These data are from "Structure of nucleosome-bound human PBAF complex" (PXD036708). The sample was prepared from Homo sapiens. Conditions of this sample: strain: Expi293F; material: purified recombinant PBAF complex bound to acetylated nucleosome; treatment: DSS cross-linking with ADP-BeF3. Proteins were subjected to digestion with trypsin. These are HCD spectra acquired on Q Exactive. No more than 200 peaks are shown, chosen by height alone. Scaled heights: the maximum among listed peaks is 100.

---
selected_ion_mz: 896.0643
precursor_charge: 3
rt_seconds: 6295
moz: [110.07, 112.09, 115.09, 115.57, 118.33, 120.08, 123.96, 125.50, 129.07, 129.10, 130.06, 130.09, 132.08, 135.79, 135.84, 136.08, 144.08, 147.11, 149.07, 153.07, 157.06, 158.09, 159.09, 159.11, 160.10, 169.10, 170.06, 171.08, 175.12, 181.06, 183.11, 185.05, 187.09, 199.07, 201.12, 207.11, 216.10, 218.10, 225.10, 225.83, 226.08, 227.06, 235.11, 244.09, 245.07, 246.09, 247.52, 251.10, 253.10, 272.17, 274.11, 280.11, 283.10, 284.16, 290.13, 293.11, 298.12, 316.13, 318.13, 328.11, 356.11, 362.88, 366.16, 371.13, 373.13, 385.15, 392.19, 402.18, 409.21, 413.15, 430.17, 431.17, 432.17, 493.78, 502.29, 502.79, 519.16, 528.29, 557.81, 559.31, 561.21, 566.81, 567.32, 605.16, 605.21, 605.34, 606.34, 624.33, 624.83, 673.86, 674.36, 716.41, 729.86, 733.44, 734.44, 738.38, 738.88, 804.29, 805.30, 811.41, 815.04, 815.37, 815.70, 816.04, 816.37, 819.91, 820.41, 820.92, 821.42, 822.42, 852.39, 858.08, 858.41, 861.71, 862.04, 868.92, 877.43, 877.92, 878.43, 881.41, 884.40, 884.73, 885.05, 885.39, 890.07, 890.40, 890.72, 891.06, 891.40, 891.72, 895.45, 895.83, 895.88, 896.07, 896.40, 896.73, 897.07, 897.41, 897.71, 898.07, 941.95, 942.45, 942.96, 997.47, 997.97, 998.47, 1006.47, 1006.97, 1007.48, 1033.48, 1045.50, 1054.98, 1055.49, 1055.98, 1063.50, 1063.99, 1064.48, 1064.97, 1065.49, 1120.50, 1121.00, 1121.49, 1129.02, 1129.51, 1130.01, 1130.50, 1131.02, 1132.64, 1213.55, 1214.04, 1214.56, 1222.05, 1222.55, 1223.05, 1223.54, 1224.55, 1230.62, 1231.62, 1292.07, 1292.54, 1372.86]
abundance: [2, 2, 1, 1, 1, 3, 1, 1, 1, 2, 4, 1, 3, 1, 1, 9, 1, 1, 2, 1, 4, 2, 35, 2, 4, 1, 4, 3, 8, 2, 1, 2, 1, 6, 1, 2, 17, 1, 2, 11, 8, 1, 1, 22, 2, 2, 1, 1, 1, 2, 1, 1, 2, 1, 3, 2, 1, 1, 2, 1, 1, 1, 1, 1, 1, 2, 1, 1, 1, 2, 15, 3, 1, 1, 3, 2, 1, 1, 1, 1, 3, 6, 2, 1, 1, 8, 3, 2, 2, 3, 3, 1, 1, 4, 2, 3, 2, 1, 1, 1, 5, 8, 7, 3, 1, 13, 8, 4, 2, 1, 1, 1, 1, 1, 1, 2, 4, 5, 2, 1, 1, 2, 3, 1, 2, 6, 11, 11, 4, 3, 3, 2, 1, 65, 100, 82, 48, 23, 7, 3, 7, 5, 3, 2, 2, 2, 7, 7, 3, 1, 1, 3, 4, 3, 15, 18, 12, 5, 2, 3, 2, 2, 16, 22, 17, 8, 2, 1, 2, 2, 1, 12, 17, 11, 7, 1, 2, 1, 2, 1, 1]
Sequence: NEWMNEEDYEVDENRKPVSFR
Estimated confidence: high, 99%
PTMs: none
Theoretical neutral mass: 2685.1765 Da
Precursor mass error: -2.0 ppm
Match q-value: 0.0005
Protein's organism: Homo sapiens
Neutral mass: 2685.171 Da
Termini: one end was not made by the enzyme
Residues the ladder does not order: N1-E2, N14-R15, P17-V18, S19-F20
Peak identities: 175.12 is y1 | 409.21 is y3 | 605.34 is y5 | 733.44 is y6 | 502.29 is y8++ | 566.81 is y9++ | 624.33 is y10++ | 673.86 is y11++ | 738.38 is y12++ | 819.91 is y13++ | 877.43 is y14++ | 941.95 is y15++ | 1006.47 is y16++ | 1063.50 is y17++ | 1129.02 is y18++ | 1222.05 is y19++ | 244.09 is b2 | 430.17 is b3 | 561.21 is b4 | 804.29 is b6 | 158.09 is y1-NH3 | 392.19 is y3-NH3 | 716.41 is y6-NH3 | 493.78 is y8-NH3++ | 557.81 is y9-H2O++ | 1230.62 is y10-NH3 | 729.86 is y12-NH3++ | 811.41 is y13-NH3++ | 868.92 is y14-NH3++ | 997.47 is y16-H2O++ | 1054.98 is y17-NH3++ | 1120.50 is y18-NH3++ | 1213.55 is y19-NH3++ | 226.08 is b2-H2O | 227.06 is b2-NH3 | 413.15 is b3-NH3 | 216.10 is a2 | 402.18 is a3 | 890.07 is parent-H2O+++ | 890.40 is parent-NH3+++ | 896.07 is parent+++ | 207.11 is internal SF-CO | 235.11 is internal SF | 245.07 is internal ED | 246.09 is internal MN | 284.16 is internal PVS | 290.13 is internal WM-CO | 293.11 is internal YE | 298.12 is internal EW-H2O | 316.13 is internal EW | 318.13 is internal WM | 528.29 is internal ENRK | 112.09 is immonium R-NH3 | 120.08 is immonium F | 136.08 is immonium Y | 159.09 is immonium W | 160.10 is immonium W isotope | 431.17 is b3 isotope | 432.17 is b3 2nd isotope | 502.79 is y8++ isotope | 567.32 is y9++ isotope | 606.34 is y5 isotope | 624.83 is y10++ isotope | 674.36 is y11++ isotope | 734.44 is y6 isotope | 738.88 is y12++ isotope | 820.41 is y13++ isotope | 877.92 is y14++ isotope | 878.43 is y14++ 2nd isotope | 890.72 is parent-NH3+++ isotope | 891.06 is parent-NH3+++ 2nd isotope | 891.40 is parent-NH3+++ 3rd isotope | 896.40 is parent+++ isotope | 896.73 is parent+++ 2nd isotope | 897.07 is parent+++ 3rd isotope | 942.45 is y15++ isotope | 942.96 is y15++ 2nd isotope | 997.97 is y16-H2O++ isotope | 998.47 is y16-H2O++ 2nd isotope | 1006.97 is y16++ isotope | 1007.48 is y16++ 2nd isotope | 1055.49 is y17-NH3++ isotope | 1055.98 is y17-NH3++ 2nd isotope | 1063.99 is y17++ isotope | 1064.48 is y17++ 2nd isotope | 1121.00 is y18-NH3++ isotope | 1121.49 is y18-NH3++ 2nd isotope | 1129.51 is y18++ isotope | 1130.01 is y18++ 2nd isotope | 1130.50 is y18++ 3rd isotope | 1214.04 is y19-NH3++ isotope | 1222.55 is y19++ isotope | 1223.05 is y19++ 2nd isotope | 1223.54 is y19++ 3rd isotope | 1231.62 is y10-NH3 isotope